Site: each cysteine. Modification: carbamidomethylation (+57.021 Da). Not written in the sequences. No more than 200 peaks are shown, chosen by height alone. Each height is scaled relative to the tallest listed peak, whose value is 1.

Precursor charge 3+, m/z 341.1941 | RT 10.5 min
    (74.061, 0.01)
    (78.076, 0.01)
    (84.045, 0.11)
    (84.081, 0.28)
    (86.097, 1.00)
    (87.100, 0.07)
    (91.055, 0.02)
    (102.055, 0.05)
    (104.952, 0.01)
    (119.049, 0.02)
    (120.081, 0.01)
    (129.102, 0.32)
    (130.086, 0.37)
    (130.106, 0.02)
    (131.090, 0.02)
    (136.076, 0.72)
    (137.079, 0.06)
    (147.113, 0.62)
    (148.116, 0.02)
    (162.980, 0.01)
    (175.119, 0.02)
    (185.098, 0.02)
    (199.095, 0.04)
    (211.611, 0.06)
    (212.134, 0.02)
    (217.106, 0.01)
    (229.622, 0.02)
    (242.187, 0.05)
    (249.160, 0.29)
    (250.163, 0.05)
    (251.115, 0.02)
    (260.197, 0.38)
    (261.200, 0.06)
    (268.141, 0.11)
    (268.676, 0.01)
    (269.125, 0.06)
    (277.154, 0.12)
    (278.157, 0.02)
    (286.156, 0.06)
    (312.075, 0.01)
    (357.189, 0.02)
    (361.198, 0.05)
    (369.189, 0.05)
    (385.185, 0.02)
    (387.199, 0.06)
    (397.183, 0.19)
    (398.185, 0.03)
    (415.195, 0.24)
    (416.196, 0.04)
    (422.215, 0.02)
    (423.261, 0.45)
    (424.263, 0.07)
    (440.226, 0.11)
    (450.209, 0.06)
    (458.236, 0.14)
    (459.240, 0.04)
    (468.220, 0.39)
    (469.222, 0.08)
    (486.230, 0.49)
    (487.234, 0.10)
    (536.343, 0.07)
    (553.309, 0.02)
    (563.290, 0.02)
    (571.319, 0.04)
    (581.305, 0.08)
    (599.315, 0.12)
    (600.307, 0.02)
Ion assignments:
147.113	y1 +K
74.061	y1²⁺
260.197	y2 +L
423.261	y3 +Y
212.134	y3²⁺
536.343	y4 +L
268.676	y4²⁺
415.195	b3 +ERE
486.230	b4 +A
599.315	b5 +L
129.102	y1-H2O
130.086	y1-NH3
242.187	y2-H2O
268.141	b2-H2O
269.125	b2-NH3
397.183	b3-H2O
199.095	b3-H2O²⁺
468.220	b4-H2O
581.305	b5-H2O
102.055	a1
387.199	a3
458.236	a4
571.319	a5
249.160	int LY-CO
277.154	int LY
357.189	int REA
84.045	imm E-H2O
84.081	imm K-NH3
86.097	imm L/I
136.076	imm Y
87.100	imm L/I+i
130.106	y1-H2O+i
131.090	y1-NH3+i
137.079	imm Y+i
148.116	y1+i
250.163	int LY-CO+i
261.200	y2+i
278.157	int LY+i
398.185	b3-H2O+i
416.196	b3+i
424.263	y3+i
459.240	a4+i
469.222	b4-H2O+i
487.234	b4+i
Potential peptides:
* EREALYLK (secure, 99%)
Molecular formula: C46H76N12O14
Share of listed intensity explained: 92%
Bond coverage: 5 of 7
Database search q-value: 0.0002
Precursor neutral mass: 1020.560 Da
Stretches of unproven order: E1-E3

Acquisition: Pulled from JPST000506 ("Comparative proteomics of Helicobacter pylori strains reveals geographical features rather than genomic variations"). Recorded for this sample: organism: Helicobacter pylori. Peptides were produced with trypsin as the protease.